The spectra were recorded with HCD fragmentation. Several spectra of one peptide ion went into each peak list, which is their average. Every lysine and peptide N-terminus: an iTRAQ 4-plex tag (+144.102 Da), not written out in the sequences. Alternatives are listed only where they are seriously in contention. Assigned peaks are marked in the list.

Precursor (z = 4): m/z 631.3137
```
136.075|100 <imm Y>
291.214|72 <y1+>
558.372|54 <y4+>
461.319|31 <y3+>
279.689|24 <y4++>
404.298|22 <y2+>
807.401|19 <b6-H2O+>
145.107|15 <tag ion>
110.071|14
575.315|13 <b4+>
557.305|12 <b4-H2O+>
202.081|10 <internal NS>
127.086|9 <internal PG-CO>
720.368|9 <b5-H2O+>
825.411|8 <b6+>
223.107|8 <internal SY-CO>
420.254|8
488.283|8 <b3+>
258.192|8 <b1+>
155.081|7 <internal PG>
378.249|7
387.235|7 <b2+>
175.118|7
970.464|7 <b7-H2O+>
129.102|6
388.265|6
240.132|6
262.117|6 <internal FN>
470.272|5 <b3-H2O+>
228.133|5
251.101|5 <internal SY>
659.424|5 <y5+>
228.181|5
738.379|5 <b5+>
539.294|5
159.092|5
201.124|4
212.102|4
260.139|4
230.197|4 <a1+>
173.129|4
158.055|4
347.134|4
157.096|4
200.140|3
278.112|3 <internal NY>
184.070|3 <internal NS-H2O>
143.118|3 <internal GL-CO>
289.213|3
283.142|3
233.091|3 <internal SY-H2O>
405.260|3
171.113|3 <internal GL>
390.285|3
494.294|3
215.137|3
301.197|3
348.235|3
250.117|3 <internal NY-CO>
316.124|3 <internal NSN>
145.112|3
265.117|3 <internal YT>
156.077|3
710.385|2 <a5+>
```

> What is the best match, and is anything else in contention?
IETSYSYFNSNYSYTPGLK
Assignment confidence: 99%

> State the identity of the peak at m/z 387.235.
What appears at m/z 387.235 is b2+, namely the first 2 residues (IE), charge 1+.

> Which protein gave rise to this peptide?
DNA/RNA-binding protein ALBA4 (ALBA4, A0A5K1K8Y8), residues 81 to 99.